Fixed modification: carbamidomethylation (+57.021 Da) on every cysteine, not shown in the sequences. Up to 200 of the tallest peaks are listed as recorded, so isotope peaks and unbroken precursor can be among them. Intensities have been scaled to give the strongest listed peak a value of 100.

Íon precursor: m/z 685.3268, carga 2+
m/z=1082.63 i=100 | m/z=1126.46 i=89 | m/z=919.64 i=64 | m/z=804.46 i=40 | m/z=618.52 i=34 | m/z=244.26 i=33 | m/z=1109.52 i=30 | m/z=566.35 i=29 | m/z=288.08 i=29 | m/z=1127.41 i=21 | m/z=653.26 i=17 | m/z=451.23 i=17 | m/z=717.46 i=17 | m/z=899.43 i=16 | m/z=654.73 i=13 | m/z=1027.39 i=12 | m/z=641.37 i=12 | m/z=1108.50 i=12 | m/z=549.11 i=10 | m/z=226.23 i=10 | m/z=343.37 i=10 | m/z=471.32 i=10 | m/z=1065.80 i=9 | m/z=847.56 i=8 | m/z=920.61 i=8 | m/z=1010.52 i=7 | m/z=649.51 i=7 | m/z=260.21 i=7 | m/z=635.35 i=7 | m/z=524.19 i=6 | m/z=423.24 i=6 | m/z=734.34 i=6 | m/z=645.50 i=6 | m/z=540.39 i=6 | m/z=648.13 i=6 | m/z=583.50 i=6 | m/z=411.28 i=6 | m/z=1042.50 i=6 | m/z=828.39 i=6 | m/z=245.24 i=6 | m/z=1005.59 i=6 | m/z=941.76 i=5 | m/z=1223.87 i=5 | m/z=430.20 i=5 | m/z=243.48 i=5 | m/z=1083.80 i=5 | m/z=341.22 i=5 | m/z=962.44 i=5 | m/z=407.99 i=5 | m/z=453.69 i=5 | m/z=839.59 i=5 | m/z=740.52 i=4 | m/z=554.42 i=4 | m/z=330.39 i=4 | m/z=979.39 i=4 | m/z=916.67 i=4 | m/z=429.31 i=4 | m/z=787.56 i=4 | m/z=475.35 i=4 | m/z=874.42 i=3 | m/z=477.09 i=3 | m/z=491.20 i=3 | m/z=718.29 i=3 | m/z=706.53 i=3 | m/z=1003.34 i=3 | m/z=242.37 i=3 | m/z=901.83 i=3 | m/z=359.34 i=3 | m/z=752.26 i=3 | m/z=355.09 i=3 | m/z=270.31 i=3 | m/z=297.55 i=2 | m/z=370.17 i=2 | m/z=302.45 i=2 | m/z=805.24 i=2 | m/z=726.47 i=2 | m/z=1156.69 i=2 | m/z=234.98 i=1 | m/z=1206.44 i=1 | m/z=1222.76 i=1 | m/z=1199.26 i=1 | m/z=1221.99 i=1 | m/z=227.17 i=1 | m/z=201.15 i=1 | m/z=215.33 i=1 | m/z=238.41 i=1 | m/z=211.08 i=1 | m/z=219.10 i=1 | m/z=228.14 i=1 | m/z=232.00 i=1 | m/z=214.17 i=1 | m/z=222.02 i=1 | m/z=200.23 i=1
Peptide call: (+26.02)-FNYDSVM(+15.99)QVPK (confidence 0.85)
Mods: an acetaldehyde adduct on the N-terminus and oxidation on M7
Theoretical neutral mass: 1368.6384 Da
Share of listed intensity explained: 74%
Backbone bonds with an ion: 8 of 10
From protein: Large ribosomal subunit protein uL5 (rplE, P12877)
Species: Bacillus subtilis
Observed mass: 1368.639 Da
Assigned peaks: y_2-H2O+ (226.23), y_2+ (244.26), a_2+ (260.21), b_2-H2O+ (270.31), b_2+ (288.08), y_3+ (343.37), y_6++ (359.34), a_3+ (423.24), b_3+ (451.23), y_4+ (471.32), b_4-NH3+ (549.11), b_4+ (566.35), y_5+ (618.52), b_5-H2O+ (635.35), b_5+ (653.26), y_6+ (717.46), y_6+ isotope (718.29), b_6-H2O+ (734.34), b_6+ (752.26), y_7-NH3+ (787.56), y_7+ (804.46), b_7+ (899.43), y_8+ (919.64), y_8+ isotope (920.61), b_8-NH3+ (1010.52), b_8+ (1027.39), y_9+ (1082.63), y_9+ isotope (1083.80), b_9-H2O+ (1108.50), b_9-NH3+ (1109.52), b_9+ (1126.46), b_9+ isotope (1127.41)

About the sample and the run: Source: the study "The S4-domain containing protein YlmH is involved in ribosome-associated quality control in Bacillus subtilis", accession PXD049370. The analysed material came from Bacillus subtilis subsp. subtilis str. 168. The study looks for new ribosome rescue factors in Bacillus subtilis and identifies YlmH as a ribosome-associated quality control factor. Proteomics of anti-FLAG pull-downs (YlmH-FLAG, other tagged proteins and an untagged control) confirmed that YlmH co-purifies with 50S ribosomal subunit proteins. Conditions of this sample: strain: 168; material: cells; medium: LB; extract: anti-FLAG affinity pull-down, in-gel tryptic digest. Digestion: trypsin. The experiment used Q Exactive Plus as its mass spectrometer. Fragment tolerance: 0.5 m/z.